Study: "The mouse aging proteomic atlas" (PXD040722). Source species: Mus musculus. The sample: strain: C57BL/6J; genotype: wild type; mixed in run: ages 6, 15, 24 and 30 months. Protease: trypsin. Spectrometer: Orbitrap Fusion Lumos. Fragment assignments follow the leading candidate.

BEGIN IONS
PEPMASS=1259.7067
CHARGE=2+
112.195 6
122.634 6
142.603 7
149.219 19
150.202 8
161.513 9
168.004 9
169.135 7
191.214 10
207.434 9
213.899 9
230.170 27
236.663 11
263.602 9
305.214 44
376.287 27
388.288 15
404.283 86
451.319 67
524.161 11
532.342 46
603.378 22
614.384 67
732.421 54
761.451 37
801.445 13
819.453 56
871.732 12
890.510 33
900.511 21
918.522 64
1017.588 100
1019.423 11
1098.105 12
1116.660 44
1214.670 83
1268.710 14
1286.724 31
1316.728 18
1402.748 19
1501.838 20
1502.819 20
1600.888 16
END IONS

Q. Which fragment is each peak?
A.
m/z 451.319: y1
m/z 614.384: y2
m/z 761.451: y3
m/z 1214.670: y7
m/z 1402.748: y9
m/z 1600.888: y11
m/z 404.283: b1
m/z 532.342: b2
m/z 603.378: b3
m/z 732.421: b4
m/z 819.453: b5
m/z 918.522: b6
m/z 1017.588: b7
m/z 1116.660: b8
m/z 801.445: b5-H2O
m/z 900.511: b6-H2O
m/z 1286.724: b10-H2O
m/z 376.287: a1
m/z 305.214: cleaved tag

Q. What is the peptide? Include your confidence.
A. [TMTpro]-VQAESVVVSTPVQEFYK[TMTpro] - 99%